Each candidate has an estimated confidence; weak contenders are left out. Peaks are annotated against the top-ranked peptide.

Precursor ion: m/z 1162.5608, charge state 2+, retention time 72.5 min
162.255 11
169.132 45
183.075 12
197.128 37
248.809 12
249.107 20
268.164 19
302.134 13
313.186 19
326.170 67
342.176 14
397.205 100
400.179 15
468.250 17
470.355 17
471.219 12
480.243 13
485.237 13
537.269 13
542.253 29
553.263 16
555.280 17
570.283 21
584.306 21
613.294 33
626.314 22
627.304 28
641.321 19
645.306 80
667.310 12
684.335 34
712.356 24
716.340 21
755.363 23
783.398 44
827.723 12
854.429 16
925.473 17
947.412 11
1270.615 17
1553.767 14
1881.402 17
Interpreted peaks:
m/z 249.107: y2
m/z 645.306: y6
m/z 716.340: y7
m/z 1270.615: y13
m/z 313.186: b4
m/z 570.283: b6
m/z 641.321: b7
m/z 712.356: b8
m/z 783.398: b9
m/z 854.429: b10
m/z 925.473: b11
m/z 302.134: y3-H2O
m/z 627.304: y6-H2O
m/z 553.263: b6-NH3
m/z 268.164: PAV internal
m/z 326.170: PVE internal
m/z 397.205: EPAV internal
m/z 400.179: AAQE internal
Suggested sequence: AVAAQEAAAAAEPAVESAAPVEATE - 0.90
PTMs: none | Chemical formula: C98H158N26O39 | Precursor mass error: -4.7 ppm | Share of listed intensity explained: 55% | Protein match: Uncharacterized protein (NITMOv2_4300, A0A0K2GJ63) | Position in protein: 66-90 | Observed mass: 2323.107 Da | Order taken from the database: A1-A4, Q5-E6, P13-A18, P20-A23, T24-E25

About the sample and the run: The sample was prepared from Nitrospira moscoviensis. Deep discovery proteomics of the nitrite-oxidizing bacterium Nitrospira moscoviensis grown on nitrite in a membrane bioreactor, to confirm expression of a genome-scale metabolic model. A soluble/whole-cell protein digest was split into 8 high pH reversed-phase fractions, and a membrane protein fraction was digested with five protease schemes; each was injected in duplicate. Sample conditions: run type: fraction series; strain: M-1; genome: NZ_CP011801.1; material: cells; medium: NOB mineral salts medium with nitrite; setting: membrane bioreactor, steady state; extract: soluble protein fraction, high pH reversed-phase fractionated; fraction: high pH fraction 1. For digestion, trypsin was used. Spectra were acquired on Q Exactive.